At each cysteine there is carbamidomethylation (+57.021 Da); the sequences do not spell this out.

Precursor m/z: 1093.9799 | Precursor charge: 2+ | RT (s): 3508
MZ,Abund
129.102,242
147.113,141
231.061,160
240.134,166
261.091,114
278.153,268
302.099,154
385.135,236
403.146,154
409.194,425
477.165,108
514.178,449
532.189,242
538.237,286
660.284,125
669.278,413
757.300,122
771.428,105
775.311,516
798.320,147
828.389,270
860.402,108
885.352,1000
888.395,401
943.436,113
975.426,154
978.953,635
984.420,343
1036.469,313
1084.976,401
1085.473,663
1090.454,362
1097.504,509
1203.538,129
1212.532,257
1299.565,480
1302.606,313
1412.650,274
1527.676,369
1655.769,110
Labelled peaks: 147.113 = y1 +K, 278.153 = y2 +M, 409.194 = y3 +M, 538.237 = y4 +E, 669.278 = y5 +M, 798.320 = y6 +E, 885.352 = y7 +S, 984.420 = y8 +V, 1097.504 = y9 +L, 1212.532 = y10 +D, 1299.565 = y11 +S, 1412.650 = y12 +L, 1527.676 = y13 +D, 1655.769 = y14 +K, 828.389 = y14++, 943.436 = y16++ +TE, 978.953 = y17++ +A, 1036.469 = y18++ +D, 231.061 = b2 +DD, 302.099 = b3 +A, 403.146 = b4 +T, 532.189 = b5 +E, 660.284 = b6 +K, 775.311 = b7 +D, 888.395 = b8 +L, 975.426 = b9 +S, 1090.454 = b10 +D, 1203.538 = b11 +L, 1302.606 = b12 +V, 129.102 = y1-H2O, 385.135 = b4-H2O, 514.178 = b5-H2O, 757.300 = b7-H2O, 860.402 = a8, 1084.976 = p-H2O++, 1085.473 = p-NH3++, 261.091 = internal EM, 477.165 = internal SEME
Suggested sequence: DDATEKDLSDLVSEMEMMK, probability 0.99
Elemental formula: C88H147N21O37S3
Theoretical neutral mass: 2185.9429 Da
Mass error: +1.1 ppm
Matched intensity: 98%
Protein: Fibroblast growth factor receptor 2 (FGFR2, P21802)
Stretches of unproven order: none

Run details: The sample was taken from Homo sapiens. enzyme=trypsin. Method used for fragmentation: HCD.